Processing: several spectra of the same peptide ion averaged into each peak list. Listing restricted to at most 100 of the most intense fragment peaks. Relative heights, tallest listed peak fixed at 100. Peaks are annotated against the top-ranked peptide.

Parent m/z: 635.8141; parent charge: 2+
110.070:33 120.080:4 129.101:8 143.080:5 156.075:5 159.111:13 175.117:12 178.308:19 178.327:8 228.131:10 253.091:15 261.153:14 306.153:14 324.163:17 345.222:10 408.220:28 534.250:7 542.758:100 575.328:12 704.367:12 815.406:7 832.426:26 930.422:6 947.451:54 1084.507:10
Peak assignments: 110.07 is H immonium, 159.11 is a2, 175.12 is y1, 253.09 is internal HD, 306.15 is b3-18, 324.16 is b3, 345.22 is y3, 534.25 is y9-17(2+), 542.76 is y9(2+), 575.33 is y5, 704.37 is y6, 815.41 is y7-17, 832.43 is y7, 930.42 is y8-17, 947.45 is y8, 1084.51 is y9
Proposed peptides:
#1 SVHDQEMVIGR (0.99)
Calculated mass: 1269.6136 Da
Protein's organism: Escherichia coli

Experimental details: The sample under study is from Escherichia coli. Precursors were fragmented using HCD.